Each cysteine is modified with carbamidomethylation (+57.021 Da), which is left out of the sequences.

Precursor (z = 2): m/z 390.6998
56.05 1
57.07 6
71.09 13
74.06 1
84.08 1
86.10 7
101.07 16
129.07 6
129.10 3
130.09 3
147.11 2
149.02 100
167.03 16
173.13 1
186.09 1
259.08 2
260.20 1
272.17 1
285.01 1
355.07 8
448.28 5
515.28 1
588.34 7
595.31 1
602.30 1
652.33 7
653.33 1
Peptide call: GAGM[+15.9949]STLK (secure)
Elemental formula: C31H57N9O12S; Monoisotopic mass: 779.3847 Da; Precursor mass error: +0.4 ppm; Share of listed intensity explained: 29%; Backbone bonds with an ion: 5 of 7; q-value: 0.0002; Precursor neutral mass: 779.385 Da
Ion assignments: 74.06 -> immonium T; 84.08 -> immonium K-17; 86.10 -> immonium L/I; 101.07 -> a(2); 129.07 -> b(2); 129.10 -> y(1)-18; 130.09 -> y(1)-17; 147.11 -> y(1); 186.09 -> b(3); 260.20 -> y(2); 448.28 -> y(4); 588.34 -> y(6)-64; 595.31 -> y(5); 652.33 -> y(6)

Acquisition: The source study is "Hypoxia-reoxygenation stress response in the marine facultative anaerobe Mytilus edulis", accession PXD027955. Derived from Mytilus edulis. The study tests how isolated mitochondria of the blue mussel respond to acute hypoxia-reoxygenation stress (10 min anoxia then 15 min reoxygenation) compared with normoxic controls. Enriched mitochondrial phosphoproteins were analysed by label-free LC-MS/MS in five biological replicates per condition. Sample conditions: material: digestive gland mitochondria; extract: phosphoprotein enrichment; treatment: hypoxia-reoxygenation (10 min anoxia, 15 min reoxygenation). Proteins were proteolysed with trypsin. Measurements were performed with Q Exactive as the instrument.